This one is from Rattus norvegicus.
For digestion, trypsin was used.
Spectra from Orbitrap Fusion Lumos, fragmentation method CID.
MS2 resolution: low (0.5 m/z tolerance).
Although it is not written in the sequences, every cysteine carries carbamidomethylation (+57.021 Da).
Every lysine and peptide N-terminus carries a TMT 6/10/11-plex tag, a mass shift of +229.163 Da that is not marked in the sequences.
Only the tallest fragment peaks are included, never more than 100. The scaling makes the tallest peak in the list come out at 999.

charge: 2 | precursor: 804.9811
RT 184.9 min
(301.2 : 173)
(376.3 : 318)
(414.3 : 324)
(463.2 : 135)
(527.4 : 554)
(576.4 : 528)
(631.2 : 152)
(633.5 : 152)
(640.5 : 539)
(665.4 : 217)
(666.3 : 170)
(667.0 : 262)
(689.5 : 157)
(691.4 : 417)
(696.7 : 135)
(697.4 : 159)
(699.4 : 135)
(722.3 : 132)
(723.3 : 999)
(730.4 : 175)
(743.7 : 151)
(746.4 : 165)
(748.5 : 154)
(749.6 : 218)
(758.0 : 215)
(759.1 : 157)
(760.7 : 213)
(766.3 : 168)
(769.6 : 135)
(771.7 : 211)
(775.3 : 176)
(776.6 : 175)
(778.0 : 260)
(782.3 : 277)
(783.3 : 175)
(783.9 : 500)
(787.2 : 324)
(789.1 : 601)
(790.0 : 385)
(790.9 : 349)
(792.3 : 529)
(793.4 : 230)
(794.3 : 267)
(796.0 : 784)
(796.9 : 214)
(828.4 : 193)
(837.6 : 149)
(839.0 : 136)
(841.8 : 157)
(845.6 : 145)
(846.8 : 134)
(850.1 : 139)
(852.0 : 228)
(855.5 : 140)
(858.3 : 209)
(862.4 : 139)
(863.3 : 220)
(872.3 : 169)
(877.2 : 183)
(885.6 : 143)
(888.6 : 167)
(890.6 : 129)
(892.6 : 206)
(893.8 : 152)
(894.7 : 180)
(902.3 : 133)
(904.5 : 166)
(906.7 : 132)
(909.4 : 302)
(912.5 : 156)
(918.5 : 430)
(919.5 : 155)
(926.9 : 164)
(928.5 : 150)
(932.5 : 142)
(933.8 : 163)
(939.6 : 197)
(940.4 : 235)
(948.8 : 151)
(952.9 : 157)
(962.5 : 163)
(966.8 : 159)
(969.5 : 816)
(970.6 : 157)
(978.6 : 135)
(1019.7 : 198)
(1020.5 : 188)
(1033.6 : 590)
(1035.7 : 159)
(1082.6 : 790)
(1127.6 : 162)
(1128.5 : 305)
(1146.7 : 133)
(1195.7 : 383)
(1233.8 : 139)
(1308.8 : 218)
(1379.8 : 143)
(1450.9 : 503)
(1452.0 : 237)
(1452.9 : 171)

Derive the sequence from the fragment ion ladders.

Neutral mass 1607.948 Da (precursor m/z 804.9811, 2+).

y series, C-terminal end first, starting from the mass of water plus a proton (19.018):
y1 376.3: +357.3 = K(+229.16)
y2 463.2: +86.9 = S
y3 576.4: +113.2 = L/I
y4 691.4: +115.0 = D
y6 969.5: +278.1 = a gap, perhaps D + Y, or F + M, or M + M(+15.99)
y7 1082.6: +113.1 = L/I
y8 1195.7: +113.1 = L/I
y9 1308.8: +113.1 = L/I
Gap between the last y ion and the whole peptide (MH+): 300.2 = A with the terminal +229.16

b ions, from the N-terminus, starting at a proton (1.007):
b1 301.2: +300.2 = A with the terminal +229.16
b2 414.3: +113.1 = L/I
b3 527.4: +113.1 = L/I
b4 640.5: +113.1 = L/I
b6 918.5: +278.0 = a gap, perhaps D + Y, or F + M, or M + M(+15.99)
b7 1033.6: +115.1 = D
b8 1146.7: +113.1 = L/I
b9 1233.8: +87.1 = S
Step from the final b ion to the whole peptide (MH+ - H2O): 357.1 = K(+229.16)

Sequence with mass gaps: ALLL<278.0>DLSK. Leu and Ile weigh the same, so both are written L.

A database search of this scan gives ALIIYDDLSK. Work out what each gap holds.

The gap of 278.0 is YD, calculated 278.090.
Whole peptide: calculated 1607.954 Da, measured 1607.948.

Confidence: 0.99
Ions assigned:
301.2 b1+
376.3 y1+
414.3 b2+
463.2 y2+
527.4 b3+
576.4 y3+
640.5 b4+
691.4 y4+
796.0 prec-H2O++
918.5 b6+
919.5 b6+ iso1
969.5 y6+
970.6 y6+ iso1
1033.6 b7+
1082.6 y7+
1146.7 b8+
1195.7 y8+
1233.8 b9+
1308.8 y9+